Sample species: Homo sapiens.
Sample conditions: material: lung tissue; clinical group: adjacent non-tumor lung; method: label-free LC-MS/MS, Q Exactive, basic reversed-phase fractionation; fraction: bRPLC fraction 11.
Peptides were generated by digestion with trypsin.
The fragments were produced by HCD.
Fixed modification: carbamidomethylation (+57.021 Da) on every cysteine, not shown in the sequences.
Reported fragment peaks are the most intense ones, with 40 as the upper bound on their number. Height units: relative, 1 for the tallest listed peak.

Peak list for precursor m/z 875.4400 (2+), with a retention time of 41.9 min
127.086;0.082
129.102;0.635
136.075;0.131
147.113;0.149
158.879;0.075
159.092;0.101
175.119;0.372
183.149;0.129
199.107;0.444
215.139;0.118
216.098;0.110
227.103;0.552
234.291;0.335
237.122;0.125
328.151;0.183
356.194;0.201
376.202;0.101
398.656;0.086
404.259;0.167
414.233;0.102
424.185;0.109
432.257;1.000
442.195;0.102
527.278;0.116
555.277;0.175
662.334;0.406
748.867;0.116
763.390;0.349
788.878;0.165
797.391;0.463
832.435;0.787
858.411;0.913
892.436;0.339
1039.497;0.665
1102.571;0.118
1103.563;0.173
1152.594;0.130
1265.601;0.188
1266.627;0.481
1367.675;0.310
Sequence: (+43.01)-LPETNLFETEETRK (confidence 0.99)
Theoretical neutral mass: 1748.8581 Da | Bond coverage: 11 of 13 | Protein match: Lysine--tRNA ligase (KARS1, Q15046) | Location: 408-421 | Observed mass: 1748.865 Da
Assignments: y1 147.113; y3 404.259; y5 662.334; y6 763.390; y7 892.436; y8 1039.497; y9 1152.594; y10 1266.627; y11 1367.675; y12++ 748.867; y13++ 797.391; y13-NH3++ 788.878; a1 129.102; internal PET 328.151; internal PETN 442.195; internal PETNL 555.277